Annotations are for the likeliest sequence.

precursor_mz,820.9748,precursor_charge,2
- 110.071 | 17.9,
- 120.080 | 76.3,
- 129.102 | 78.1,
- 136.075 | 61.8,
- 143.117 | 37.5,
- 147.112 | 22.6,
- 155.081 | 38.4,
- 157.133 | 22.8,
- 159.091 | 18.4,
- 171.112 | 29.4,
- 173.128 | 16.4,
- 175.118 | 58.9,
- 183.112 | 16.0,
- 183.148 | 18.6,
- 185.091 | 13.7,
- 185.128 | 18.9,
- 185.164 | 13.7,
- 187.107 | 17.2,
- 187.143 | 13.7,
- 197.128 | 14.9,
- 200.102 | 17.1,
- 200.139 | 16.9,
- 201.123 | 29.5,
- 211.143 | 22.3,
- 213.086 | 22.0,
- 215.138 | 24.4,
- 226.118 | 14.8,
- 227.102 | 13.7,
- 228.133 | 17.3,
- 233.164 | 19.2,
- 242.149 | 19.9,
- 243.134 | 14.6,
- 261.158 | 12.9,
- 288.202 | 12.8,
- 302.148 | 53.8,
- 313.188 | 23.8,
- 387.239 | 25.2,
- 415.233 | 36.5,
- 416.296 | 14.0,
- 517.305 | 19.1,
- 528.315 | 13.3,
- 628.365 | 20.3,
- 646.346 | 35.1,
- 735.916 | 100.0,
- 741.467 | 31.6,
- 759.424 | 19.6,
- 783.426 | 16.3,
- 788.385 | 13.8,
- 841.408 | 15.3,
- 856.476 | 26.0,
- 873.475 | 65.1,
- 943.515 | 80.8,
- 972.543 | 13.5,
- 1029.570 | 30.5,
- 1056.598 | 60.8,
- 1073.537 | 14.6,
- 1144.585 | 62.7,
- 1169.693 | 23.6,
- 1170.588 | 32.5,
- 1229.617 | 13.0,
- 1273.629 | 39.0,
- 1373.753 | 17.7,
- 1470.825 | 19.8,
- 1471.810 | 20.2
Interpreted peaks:
mz,ion
120.08,imm F
143.12,a_2
171.11,b_2
175.12,y_1
288.20,y_2
302.15,internal-PGF
415.23,internal-PGFL
416.30,y_3
528.32,internal-PGFLL
735.92,y_13++
741.47,y_6
856.48,y_7
943.52,y_8
1056.60,y_9
1169.69,y_10
1470.83,y_13
Putative peptide: AVPGFLLSDLPDKLR [0.99]
Elemental formula: C76H125N19O21; Mass error: +3.2 ppm; Matched intensity: 37%; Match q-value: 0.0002

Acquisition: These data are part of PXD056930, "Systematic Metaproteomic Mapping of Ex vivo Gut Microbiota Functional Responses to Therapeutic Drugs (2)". Recorded for this sample: organism: human gut metagenome; material: feces (ex vivo cultured gut microbiota). The proteins were cleaved with trypsin. Instrument used: Orbitrap Exploris 480. Fragmentation used: HCD.